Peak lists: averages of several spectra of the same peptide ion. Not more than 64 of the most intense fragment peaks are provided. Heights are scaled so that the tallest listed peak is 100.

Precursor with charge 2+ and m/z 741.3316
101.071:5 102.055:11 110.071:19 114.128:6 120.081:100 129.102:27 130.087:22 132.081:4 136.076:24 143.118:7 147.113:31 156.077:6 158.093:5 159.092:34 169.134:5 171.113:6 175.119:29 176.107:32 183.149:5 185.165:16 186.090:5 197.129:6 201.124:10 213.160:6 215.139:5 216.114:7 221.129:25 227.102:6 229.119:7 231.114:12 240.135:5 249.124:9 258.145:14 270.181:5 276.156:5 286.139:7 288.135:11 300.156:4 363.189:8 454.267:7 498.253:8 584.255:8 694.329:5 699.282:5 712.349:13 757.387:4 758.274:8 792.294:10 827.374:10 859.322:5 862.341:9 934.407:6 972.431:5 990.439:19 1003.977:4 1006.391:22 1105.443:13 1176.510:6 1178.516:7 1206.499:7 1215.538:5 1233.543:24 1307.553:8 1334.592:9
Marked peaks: 147.113 y1 +K, 276.156 y2 +E, 363.189 y3 +S, 712.349 y6 +VD[Cation:Na]L, 827.374 y7 +D, 990.439 y8 +Y, 1176.510 y9 +W, 1233.543 y10 +G, 1334.592 y11 +T, 249.124 b2 +FT, 1006.391 b8, 1206.499 b10 +LS, 129.102 y1-H2O, 130.087 y1-NH3, 258.145 y2-H2O, 972.431 y8-H2O, 1215.538 y10-H2O, 231.114 b2-H2O, 288.135 b3-H2O, 221.129 a2, 1178.516 a10, 201.124 int LS, 102.055 immonium E, 120.081 immonium F, 136.076 immonium Y, 159.092 immonium W
Proposed sequence: FTGWYDVDLSEK with a sodium ion in place of a proton (+21.982 Da); the site is not settled
Match probability: 0.99
Runners-up: nothing close
Taxon: Escherichia coli

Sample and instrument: The biological material was derived from Escherichia coli. Dissociation method: HCD.